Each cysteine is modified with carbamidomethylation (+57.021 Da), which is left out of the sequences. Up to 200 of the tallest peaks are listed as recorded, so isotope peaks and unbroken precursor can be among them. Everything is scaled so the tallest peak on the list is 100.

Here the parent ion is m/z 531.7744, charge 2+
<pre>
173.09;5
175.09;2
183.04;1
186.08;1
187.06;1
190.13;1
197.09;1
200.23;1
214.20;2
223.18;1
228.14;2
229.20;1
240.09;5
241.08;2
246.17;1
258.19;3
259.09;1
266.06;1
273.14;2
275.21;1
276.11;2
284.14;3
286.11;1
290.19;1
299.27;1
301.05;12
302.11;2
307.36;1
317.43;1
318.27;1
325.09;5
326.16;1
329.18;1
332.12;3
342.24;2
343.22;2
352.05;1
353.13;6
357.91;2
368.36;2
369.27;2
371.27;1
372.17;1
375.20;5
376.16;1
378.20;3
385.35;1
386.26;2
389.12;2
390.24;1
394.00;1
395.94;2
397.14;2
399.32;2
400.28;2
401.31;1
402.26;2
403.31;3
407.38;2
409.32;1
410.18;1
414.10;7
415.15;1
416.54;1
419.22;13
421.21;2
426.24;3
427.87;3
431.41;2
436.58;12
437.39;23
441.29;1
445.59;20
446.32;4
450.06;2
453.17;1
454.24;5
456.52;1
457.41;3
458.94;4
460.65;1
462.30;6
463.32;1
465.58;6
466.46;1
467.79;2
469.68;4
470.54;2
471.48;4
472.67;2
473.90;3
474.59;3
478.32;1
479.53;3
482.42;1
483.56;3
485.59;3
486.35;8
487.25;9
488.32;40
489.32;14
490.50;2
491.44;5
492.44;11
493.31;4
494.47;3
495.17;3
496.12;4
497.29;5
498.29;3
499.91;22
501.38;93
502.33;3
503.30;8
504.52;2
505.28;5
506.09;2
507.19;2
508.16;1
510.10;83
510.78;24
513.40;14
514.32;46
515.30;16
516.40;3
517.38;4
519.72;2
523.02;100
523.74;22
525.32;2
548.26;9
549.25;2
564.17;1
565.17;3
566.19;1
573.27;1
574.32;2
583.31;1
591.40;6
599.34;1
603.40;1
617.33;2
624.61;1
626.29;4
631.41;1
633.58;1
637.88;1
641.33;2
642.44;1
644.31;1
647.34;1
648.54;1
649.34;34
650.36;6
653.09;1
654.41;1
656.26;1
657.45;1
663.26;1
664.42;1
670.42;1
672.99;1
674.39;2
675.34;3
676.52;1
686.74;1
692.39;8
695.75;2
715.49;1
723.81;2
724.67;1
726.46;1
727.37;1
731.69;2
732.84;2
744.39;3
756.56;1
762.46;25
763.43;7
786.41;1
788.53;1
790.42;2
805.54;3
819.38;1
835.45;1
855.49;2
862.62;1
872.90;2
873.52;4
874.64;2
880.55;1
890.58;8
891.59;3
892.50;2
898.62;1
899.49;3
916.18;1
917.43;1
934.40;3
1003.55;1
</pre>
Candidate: (+43.01)-EQLTESGKK
Assignment confidence: 0.90
Modifications: carbamylation on the N-terminus
Molecular formula: C43H75N13O18
Bonds covered: 6 of 8
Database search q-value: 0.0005
Species: Bacillus subtilis
Residues the ladder does not order: G7-K9
Annotation:
ion	m/z
y3	332.12
y4	419.22
y5	548.26
y6	649.34
y7	762.46
y8	890.58
y8(2+)	445.59
b1	173.09
b2	301.05
b3	414.10
y2-NH3	258.19
y7-H2O	744.39
b2-NH3	284.14
b4-H2O	497.29
b5-H2O	626.29
b8-NH3	899.49
a2	273.14
a3	386.26
a4	487.25
prec-H2O(2+)	523.02
prec-NH3(2+)	523.74
b3 isotope	415.15
y5 isotope	549.25
y6 isotope	650.36
y7 isotope	763.43
y8 isotope	891.59

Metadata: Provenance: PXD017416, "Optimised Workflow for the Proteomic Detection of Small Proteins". Source organism: Bacillus subtilis subsp. subtilis str. 168. Sample details: strain: 168 trp+; material: cells; extract: Lys-C digest; method: LTQ Orbitrap Elite, CID. Fragmentation type: CID. Low-resolution MS/MS; allow 0.5 m/z on fragment masses.